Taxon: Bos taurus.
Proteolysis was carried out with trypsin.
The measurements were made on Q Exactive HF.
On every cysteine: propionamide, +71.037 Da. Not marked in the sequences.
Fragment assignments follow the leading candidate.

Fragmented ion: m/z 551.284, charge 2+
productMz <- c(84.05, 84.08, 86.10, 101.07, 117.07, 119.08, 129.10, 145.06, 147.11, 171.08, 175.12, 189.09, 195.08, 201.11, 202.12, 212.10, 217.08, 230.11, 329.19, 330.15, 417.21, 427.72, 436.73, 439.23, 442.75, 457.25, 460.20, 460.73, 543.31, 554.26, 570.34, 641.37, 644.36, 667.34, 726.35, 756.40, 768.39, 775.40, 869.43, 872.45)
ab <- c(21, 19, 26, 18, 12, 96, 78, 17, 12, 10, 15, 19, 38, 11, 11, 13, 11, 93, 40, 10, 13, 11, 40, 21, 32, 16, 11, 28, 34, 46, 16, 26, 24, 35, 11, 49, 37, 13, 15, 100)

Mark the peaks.
m/z 84.05: immonium E-18
m/z 84.08: immonium K-17
m/z 101.07: immonium Q
m/z 129.10: y1-18
m/z 147.11: y1
m/z 202.12: a2
m/z 212.10: b2-18
m/z 230.11: b2
m/z 330.15: PMT internal
m/z 427.72: y8-18^2+
m/z 436.73: y8^2+
m/z 543.31: y5
m/z 644.36: y6
m/z 775.40: y7
m/z 872.45: y8

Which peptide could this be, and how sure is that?
1. TQPMTPEAVK (confidence 99%)
Probable co-eluting peptide: GSSTTLDTYR (2+, m/z 550.76): b2 145.06, y1 175.12, y3 439.23, y4 554.26, y5 667.34, y6 768.39, y7 869.43